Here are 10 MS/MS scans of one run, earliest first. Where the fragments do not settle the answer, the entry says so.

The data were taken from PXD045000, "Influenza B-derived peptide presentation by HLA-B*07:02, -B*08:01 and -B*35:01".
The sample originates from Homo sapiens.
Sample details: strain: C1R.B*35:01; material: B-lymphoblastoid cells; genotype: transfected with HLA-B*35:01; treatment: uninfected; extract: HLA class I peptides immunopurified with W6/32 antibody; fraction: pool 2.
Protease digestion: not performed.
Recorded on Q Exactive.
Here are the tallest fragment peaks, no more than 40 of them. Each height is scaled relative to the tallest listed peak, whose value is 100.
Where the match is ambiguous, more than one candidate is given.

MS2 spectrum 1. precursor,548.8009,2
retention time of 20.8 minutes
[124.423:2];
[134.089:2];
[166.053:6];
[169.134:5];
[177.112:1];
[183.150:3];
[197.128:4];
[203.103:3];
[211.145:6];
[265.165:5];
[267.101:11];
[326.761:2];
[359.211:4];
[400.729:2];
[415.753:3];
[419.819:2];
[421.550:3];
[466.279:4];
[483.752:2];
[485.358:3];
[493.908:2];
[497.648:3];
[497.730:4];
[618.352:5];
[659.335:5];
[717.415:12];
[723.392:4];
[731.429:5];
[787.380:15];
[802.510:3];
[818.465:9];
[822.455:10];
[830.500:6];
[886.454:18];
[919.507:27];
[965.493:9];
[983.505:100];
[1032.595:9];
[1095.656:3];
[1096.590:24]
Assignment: IPVQRHVTM(+15.99)
ID confidence: 0.99
Lower-ranked matches: none in contention
PTMs: oxidation on M9; Molecular formula: C47H81N15O13S; Monoisotopic mass: 1095.5859 Da; Bonds covered: 7 of 8; Order not fixed by the main ion series: R5-H6
Annotation:
166.05  y1
169.13  PV-CO internal
183.15  a2
197.13  PV internal
203.10  y2-CH4SO
211.15  b2
267.10  y2
415.75  b7²⁺
466.28  b8²⁺
483.75  y8-NH3²⁺
659.34  y5
717.42  PVQRHV internal
723.39  y6-CH4SO
731.43  b6
787.38  y6
802.51  a7
822.46  y7-CH4SO
830.50  b7
886.45  y7
919.51  y8-CH4SO
965.49  y8-H2O
983.51  y8
1096.59  p

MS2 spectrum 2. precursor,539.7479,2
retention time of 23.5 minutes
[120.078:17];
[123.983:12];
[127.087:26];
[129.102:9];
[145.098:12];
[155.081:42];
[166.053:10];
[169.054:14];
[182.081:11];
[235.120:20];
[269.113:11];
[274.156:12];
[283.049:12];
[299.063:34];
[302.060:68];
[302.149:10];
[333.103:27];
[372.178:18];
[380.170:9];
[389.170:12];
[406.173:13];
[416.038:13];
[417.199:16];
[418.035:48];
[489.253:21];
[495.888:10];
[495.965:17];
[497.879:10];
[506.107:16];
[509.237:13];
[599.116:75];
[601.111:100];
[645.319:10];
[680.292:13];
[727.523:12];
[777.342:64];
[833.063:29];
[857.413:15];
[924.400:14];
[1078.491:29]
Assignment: GPFPHHHSY
ID confidence: 0.99
Lower-ranked matches: none in contention
PTMs: none; Molecular formula: C51H63N15O12; Monoisotopic mass: 1077.4781 Da; Bonds covered: 6 of 8; Order not fixed by the main ion series: G1-P2
Annotation:
120.08  immonium F
127.09  a2
155.08  b2
182.08  y1
269.11  y2
274.16  a3
302.15  b3
372.18  PHH internal
380.17  y6-H2O²⁺
389.17  y6²⁺
406.17  y3
509.24  PHHH internal
680.29  y5
777.34  y6
924.40  y7
1078.49  p

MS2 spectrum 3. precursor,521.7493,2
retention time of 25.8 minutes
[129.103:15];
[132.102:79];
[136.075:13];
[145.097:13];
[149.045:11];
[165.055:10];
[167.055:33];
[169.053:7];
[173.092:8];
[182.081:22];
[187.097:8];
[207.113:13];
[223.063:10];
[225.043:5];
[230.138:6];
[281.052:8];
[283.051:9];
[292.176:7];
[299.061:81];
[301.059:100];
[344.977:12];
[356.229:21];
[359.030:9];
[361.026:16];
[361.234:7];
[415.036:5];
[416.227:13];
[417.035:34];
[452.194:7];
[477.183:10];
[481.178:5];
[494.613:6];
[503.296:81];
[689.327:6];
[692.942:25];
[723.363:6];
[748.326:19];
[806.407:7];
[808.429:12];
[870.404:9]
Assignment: TAM(+15.99)KDGQLY
ID confidence: 0.90
Lower-ranked matches: none in contention
PTMs: oxidation on M3; Molecular formula: C44H71N11O16S; Monoisotopic mass: 1041.4801 Da; Bonds covered: 4 of 8; Order not fixed by the main ion series: T1-A2, K4-Q7
Annotation:
136.08  immonium Y
145.10  a2
173.09  b2
182.08  y1
723.36  y6
748.33  b7
806.41  y7-CH4SO
870.40  y7

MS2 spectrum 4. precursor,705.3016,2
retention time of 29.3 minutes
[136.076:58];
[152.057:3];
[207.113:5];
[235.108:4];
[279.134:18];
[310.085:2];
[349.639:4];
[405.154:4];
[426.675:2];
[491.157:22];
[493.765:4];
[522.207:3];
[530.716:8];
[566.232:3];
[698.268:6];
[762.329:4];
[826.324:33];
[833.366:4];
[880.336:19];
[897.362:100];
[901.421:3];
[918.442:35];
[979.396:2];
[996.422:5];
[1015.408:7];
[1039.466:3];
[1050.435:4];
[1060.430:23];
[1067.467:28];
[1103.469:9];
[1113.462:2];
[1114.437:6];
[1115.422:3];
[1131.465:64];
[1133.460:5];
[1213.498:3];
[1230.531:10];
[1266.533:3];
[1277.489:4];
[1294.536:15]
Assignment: HNGM(+15.99)NQQAYAYP
ID confidence: 0.99
Lower-ranked matches: none in contention
PTMs: oxidation on M4; Molecular formula: C60H84N18O20S; Monoisotopic mass: 1408.5830 Da; Bonds covered: 6 of 11; Order not fixed by the main ion series: H1-Q6
Annotation:
136.08  immonium Y
207.11  AY-CO internal
235.11  AY internal
279.13  y2
349.64  b6²⁺
405.15  b7-NH3²⁺
522.21  b9-NH3²⁺
530.72  b9²⁺
566.23  b10²⁺
698.27  b6
762.33  b7-CH4SO
826.32  b7
833.37  b8-CH4SO
880.34  b8-NH3
897.36  b8
996.42  b9-CH4SO
1060.43  b9
1067.47  b10-CH4SO
1103.47  a10
1113.46  b10-H2O
1114.44  b10-NH3
1131.47  b10
1230.53  b11-CH4SO
1266.53  a11
1277.49  b11-NH3
1294.54  b11

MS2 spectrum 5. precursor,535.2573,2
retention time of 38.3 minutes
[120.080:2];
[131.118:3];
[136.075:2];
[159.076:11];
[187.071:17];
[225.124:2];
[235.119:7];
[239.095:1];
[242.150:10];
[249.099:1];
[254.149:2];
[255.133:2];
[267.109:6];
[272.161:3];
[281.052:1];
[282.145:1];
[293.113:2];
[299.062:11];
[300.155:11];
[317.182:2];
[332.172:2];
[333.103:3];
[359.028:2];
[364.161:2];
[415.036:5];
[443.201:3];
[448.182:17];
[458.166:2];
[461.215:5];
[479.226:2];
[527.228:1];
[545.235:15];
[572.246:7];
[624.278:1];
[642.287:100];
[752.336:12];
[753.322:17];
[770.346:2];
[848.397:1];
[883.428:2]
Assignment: DALQPPHEY
ID confidence: 0.99
Lower-ranked matches: none in contention
PTMs: none; Molecular formula: C48H68N12O16; Monoisotopic mass: 1068.4876 Da; Bonds covered: 5 of 8; Order not fixed by the main ion series: D1-A2, H7-Y9
Annotation:
136.08  immonium Y
159.08  a2
187.07  b2
235.12  PH internal
242.15  LQ internal
249.10  HE-H2O internal
267.11  HE internal
272.16  a3
282.15  b3-H2O
293.11  y2-H2O
300.16  b3
332.17  PPH internal
364.16  PHE internal
448.18  y3
461.22  PPHE internal
527.23  y4-H2O
545.24  y4
624.28  y5-H2O
642.29  y5
752.34  y6-H2O
753.32  y6-NH3
770.35  y6
883.43  y7

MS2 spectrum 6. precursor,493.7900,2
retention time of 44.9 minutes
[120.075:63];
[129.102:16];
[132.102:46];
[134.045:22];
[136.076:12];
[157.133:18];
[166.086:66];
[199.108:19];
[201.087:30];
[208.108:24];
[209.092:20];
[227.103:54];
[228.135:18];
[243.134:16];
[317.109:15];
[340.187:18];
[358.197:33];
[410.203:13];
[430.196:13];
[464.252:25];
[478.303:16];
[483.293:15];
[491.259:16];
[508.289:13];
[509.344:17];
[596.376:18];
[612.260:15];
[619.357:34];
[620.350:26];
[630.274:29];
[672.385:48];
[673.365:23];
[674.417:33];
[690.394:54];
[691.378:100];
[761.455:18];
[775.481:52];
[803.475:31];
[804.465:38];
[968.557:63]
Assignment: QPSPVKAIF
ID confidence: 0.99
Lower-ranked matches: none in contention
PTMs: none; Molecular formula: C47H75N11O12; Monoisotopic mass: 985.5597 Da; Bonds covered: 5 of 8; Order not fixed by the main ion series: Q1-P2, K6-I8
Annotation:
166.09  y1
208.11  b2-H2O
209.09  b2-NH3
410.20  b4
478.30  y4
491.26  b5-H2O
509.34  PVKAI internal
619.36  b6-H2O
674.42  y6
690.39  b7-H2O
691.38  b7-NH3
761.46  y7
803.48  b8-H2O
804.47  b8-NH3

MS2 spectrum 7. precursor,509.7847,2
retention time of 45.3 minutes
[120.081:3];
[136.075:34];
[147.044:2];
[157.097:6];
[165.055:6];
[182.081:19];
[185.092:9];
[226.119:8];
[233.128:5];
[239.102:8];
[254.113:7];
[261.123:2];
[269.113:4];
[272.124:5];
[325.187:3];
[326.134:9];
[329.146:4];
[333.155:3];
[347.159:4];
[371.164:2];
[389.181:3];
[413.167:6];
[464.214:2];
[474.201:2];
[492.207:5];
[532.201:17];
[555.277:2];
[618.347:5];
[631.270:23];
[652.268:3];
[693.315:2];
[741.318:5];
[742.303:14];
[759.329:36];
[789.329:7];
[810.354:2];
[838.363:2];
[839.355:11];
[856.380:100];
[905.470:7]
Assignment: IPGVPIM(+15.99)YI
ID confidence: 0.50
Lower-ranked matches: none in contention
Annotation:
136.08  immonium Y
555.28  y4
905.47  y8

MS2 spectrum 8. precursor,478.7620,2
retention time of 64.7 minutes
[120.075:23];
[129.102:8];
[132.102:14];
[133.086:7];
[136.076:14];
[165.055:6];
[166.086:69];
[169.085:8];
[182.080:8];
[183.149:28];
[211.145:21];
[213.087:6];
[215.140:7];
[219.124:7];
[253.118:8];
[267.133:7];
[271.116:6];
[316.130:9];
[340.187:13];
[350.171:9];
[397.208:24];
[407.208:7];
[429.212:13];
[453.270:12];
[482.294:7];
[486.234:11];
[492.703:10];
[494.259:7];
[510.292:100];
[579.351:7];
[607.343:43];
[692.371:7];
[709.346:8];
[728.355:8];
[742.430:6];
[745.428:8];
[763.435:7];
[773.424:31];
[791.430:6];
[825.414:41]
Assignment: LPIEGPPSF
ID confidence: 0.98
Lower-ranked matches: none in contention
PTMs: none; Molecular formula: C46H69N9O13; Monoisotopic mass: 955.5015 Da; Bonds covered: 6 of 8; Order not fixed by the main ion series: L1-P2, I3-E4
Annotation:
166.09  y1
183.15  a2
211.15  b2
253.12  y2
340.19  PIE internal
350.17  y3
397.21  PIEG internal
429.21  y4-H2O
453.27  b4
482.29  a5
486.23  y5-H2O
494.26  PIEGP internal
510.29  b5
579.35  a6
607.34  b6
728.36  y7-H2O
763.44  a8
773.42  b8-H2O
791.43  b8
825.41  y8-H2O

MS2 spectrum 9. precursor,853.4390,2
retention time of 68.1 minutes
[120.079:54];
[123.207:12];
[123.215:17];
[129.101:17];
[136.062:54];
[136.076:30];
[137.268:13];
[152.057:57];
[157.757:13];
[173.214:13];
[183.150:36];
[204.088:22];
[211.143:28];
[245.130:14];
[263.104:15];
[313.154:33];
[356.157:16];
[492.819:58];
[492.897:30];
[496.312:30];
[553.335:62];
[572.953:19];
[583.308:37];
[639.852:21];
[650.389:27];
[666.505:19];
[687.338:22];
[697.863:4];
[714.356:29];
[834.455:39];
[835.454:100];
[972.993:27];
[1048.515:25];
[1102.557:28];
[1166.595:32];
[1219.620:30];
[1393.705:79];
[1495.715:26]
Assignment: LPFEAENKHVIDFF
ID confidence: 0.90
Lower-ranked matches: none in contention
PTMs: none; Molecular formula: C82H116N18O22; Monoisotopic mass: 1704.8512 Da; Bonds covered: 6 of 13; Order not fixed by the main ion series: L1-P2, F3-E4, A5-E6, N7-V10
Annotation:
120.08  immonium F
183.15  a2
211.14  b2
313.15  y2
583.31  b10²⁺
639.85  b11²⁺
687.34  b6
1048.52  b9-H2O
1219.62  y10
1393.71  b12
1495.72  y12

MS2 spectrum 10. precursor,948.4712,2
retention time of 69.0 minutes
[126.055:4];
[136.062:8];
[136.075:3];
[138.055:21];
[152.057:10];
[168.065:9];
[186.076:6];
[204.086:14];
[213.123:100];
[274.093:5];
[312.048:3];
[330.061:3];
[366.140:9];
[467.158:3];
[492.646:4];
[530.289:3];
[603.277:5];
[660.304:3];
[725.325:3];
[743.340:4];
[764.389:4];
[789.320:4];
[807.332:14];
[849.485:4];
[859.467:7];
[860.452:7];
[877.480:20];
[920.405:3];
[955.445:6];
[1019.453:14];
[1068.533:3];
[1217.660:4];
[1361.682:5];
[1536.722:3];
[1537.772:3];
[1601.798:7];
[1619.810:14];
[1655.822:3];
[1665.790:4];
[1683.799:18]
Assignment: SKNSLSFLPSGVFDGM(+15.99)PP
ID confidence: 0.90
Lower-ranked matches: none in contention
PTMs: oxidation on M16; Molecular formula: C85H130N20O27S; Monoisotopic mass: 1894.9135 Da; Bonds covered: 5 of 17; Order not fixed by the main ion series: S1-L5, S6-F7, P9-V12, F13-M16
Annotation:
213.12  y2
467.16  FDGM(+15.99) internal
530.29  b5
603.28  PSGVFD internal
764.39  b7
849.49  a8
859.47  b8-H2O
860.45  b8-NH3
877.48  b8
955.45  y10-CH4SO
1019.45  y10
1068.53  y11-CH4SO
1217.66  b12
1619.81  b16-CH4SO
1665.79  b16-H2O
1683.80  b16